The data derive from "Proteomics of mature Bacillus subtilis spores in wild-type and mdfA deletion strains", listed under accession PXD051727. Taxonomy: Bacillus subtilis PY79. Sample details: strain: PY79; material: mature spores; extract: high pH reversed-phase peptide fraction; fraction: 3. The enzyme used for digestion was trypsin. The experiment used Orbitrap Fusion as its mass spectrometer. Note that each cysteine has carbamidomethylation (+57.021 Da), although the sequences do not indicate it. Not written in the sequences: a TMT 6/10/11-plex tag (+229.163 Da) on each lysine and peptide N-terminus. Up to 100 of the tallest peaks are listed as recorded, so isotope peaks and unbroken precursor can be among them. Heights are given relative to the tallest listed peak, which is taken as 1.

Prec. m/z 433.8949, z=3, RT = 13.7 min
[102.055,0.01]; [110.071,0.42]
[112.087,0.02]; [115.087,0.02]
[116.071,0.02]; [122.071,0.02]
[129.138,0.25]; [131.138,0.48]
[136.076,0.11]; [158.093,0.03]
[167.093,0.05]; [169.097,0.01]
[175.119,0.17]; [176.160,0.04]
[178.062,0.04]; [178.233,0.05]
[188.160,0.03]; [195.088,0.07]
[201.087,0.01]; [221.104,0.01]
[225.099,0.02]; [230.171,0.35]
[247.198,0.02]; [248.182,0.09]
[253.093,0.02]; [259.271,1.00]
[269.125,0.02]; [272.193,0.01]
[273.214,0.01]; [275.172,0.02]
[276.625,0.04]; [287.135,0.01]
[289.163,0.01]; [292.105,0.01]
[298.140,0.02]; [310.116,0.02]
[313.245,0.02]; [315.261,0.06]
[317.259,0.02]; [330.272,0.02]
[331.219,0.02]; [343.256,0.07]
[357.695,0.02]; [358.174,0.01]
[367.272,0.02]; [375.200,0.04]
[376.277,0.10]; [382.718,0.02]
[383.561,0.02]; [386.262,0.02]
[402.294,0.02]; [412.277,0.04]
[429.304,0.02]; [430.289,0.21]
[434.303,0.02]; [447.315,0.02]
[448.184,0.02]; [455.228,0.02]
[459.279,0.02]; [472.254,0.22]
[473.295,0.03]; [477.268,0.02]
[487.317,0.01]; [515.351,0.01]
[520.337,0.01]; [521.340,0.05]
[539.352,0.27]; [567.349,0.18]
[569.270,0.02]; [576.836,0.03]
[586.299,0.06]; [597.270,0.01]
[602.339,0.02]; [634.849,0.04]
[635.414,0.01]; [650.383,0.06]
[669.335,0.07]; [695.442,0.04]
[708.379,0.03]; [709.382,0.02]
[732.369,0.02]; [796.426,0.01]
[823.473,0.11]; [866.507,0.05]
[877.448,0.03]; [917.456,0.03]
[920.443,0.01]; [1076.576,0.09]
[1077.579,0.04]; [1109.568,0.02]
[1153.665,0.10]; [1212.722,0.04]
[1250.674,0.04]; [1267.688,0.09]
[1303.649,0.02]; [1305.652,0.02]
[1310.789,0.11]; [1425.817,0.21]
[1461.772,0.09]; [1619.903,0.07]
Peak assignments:
ion	m/z
y1+ +R	175.119
y3+ +AE	375.200
y4+ +P	472.254
y5+ +N	586.299
b1+ +I	343.256
b2+ +S	430.289
b3+ +H	567.349
b4++ +M[+15.9949]	357.695
y1-NH3+	158.093
y2-NH3+	287.135
y3-NH3+	358.174
y4-NH3+	455.228
y5-NH3+	569.270
y6-CH4SO+	669.335
b2-H2O+	412.277
b3-H2O++	275.172
b4-CH4SO+	650.383
a1+	315.261
a2+	402.294
a3+	539.352
PAE internal	298.140
E immonium	102.055
H immonium	110.071
R-NH3 immonium	112.087
tag ion	230.171
tag reporter	129.138
tag reporter	131.138
Sequence: ISHM[+15.9949]NPAER, 99%
Elemental formula: C51[13C]4H91N16[15N]O17S | Theoretical neutral mass: 1298.6604 Da | Intensity explained: 46% | Bond coverage: 7 of 8 | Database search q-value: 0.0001 | Taxon: Bacillus subtilis | Measured neutral mass: 1298.663 Da